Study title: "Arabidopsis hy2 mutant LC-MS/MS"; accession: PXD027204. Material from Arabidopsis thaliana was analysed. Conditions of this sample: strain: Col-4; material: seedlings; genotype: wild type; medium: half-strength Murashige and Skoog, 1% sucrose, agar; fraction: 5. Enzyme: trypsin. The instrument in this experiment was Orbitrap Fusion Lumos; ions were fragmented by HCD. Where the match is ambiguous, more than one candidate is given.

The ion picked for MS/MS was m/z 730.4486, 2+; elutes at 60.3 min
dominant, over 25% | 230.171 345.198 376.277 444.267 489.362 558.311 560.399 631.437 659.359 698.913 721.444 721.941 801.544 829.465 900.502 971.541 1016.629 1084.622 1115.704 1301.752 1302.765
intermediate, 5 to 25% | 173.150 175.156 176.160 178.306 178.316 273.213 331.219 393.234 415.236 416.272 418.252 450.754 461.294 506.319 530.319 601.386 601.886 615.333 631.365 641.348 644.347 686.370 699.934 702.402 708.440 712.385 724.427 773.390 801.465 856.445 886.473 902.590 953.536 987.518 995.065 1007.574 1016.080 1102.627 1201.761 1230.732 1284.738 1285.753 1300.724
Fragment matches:
* 376.277 = y1+ +K[TMT6plex]
* 489.362 = y2+ +I
* 560.399 = y3+ +A
* 631.437 = y4+ +A
* 801.544 = y6+ +AV
* 902.590 = y7+ +T
* 1016.629 = y8+ +N
* 1115.704 = y9+ +V
* 345.198 = b1+ +[TMT6plex]-D
* 444.267 = b2+ +V
* 558.311 = b3+ +N
* 659.359 = b4+ +T
* 829.465 = b6+ +AV
* 900.502 = b7+ +A
* 971.541 = b8+ +A
* 1084.622 = b9+ +I
* 641.348 = b4-H2O+
* 712.385 = b5-H2O+
* 953.536 = b8-H2O+
* 416.272 = a2+
* 530.319 = a3+
* 631.365 = a4+
* 801.465 = a6+
* 721.444 = prec-H2O++
* 721.941 = prec-NH3++
* 230.171 = cleaved tag
Peptide: [TMT6plex]-DVNTAVAAIK[TMT6plex] [99%]
Modified residues: a TMT 6/10/11-plex tag on the N-terminus and a TMT 6/10/11-plex tag on K10; Formula: C59[13C]8H116N14[15N]2O19; Precursor mass error: +1.0 ppm; Intensity explained: 67%; Backbone bonds with an ion: 8 of 9; Observed mass: 1458.883 Da
Looks chimeric with: [TMT6plex]-TSPEELTPEEIK[TMT6plex]K[TMT6plex] [z=3] - b2+ 418.252, b4+ 644.347, b5+ 773.390, b6+ 886.473, b7+ 987.518, y6+ 1201.761